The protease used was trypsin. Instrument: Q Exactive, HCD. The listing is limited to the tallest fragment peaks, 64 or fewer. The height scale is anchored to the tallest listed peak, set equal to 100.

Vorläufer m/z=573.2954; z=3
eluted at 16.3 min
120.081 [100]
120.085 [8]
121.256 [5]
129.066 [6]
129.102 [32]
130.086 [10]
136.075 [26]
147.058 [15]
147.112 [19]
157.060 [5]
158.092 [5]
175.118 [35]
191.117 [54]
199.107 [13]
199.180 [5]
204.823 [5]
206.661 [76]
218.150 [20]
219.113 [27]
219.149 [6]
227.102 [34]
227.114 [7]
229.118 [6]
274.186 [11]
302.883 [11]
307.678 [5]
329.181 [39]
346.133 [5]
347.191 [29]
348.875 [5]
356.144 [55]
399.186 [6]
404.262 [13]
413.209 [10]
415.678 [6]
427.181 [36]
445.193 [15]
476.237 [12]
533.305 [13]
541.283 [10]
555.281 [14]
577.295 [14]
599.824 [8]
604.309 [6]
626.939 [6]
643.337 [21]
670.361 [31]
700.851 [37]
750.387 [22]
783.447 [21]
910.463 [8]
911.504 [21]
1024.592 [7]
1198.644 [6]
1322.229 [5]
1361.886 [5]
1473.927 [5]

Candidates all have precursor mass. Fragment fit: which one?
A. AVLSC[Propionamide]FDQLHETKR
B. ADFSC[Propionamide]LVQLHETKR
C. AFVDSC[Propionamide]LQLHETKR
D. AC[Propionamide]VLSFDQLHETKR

Candidate C: AFVDSC[Propionamide]LQLHETKR.

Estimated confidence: fairly confident, 90%
Assignments:
120.081: imm. F
158.092: y1-NH3
175.118: y1
191.117: a2
219.113: b2
404.262: y3
533.305: y4
599.824: y9²⁺
643.337: y10²⁺
670.361: y5
700.851: y11²⁺
750.387: y12²⁺
783.447: y6
911.504: y7
1024.592: y8
1198.644: y9